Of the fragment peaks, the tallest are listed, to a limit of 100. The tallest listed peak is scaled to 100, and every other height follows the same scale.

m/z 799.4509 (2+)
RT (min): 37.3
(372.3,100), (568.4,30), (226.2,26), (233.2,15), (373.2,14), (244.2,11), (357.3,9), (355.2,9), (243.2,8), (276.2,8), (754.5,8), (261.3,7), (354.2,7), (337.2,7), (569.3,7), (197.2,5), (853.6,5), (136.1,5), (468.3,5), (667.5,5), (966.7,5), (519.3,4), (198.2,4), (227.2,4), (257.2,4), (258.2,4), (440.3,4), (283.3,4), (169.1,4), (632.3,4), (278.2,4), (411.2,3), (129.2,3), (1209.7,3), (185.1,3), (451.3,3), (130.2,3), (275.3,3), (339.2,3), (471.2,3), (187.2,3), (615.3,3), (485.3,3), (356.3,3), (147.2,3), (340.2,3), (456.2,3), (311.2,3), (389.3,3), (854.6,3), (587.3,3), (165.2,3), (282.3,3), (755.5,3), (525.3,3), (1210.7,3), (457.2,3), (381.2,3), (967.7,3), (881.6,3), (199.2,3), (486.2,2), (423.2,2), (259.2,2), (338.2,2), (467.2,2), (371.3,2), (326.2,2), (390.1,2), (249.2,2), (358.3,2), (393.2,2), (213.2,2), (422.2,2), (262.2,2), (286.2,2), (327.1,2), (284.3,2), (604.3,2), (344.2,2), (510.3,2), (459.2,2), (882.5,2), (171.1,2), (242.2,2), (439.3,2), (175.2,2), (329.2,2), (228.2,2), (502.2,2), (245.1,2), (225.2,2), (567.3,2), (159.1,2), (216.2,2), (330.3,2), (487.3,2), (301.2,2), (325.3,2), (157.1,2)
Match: IFQNELVSVPVPQK, probability 0.99
Modifications: none; Chemical formula: C74H120N18O21; Calculated mass: 1596.8875 Da; Precursor error: -0.2 ppm; Intensity explained: 53%; Bond coverage: 10 of 13; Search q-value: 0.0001; From protein: acetyl-CoA C-acetyltransferase (LOC726218, A0A7M7MX98); Location: 215-228; Taxon: Apis mellifera
Peak annotations: 129.2 y1-H2O, 147.2 y1, 233.2 a2, 243.2 b2-H2O, 244.2 b2-NH3, 257.2 y2-H2O, 261.3 b2, 275.3 y2, 355.2 y3-NH3, 356.3 y3-NH3+i, 371.3 b3-H2O, 372.3 y3, 373.2 y3+i, 389.3 b3, 485.3 b4-H2O, 568.4 y5, 569.3 y5+i, 604.3 a5, 615.3 b5-NH3, 632.3 b5, 667.5 y6, 754.5 y7, 755.5 y7+i, 853.6 y8, 854.6 y8+i, 966.7 y9, 967.7 y9+i

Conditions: Origin (species): Apis mellifera. Experimental condition: material: hemocytes; extract: cell-surface tryptic shaving peptides. Protease: trypsin. Instrument: Orbitrap Exploris 240; fragmentation: HCD. Fragment masses are of low resolution, good to about 0.5 m/z.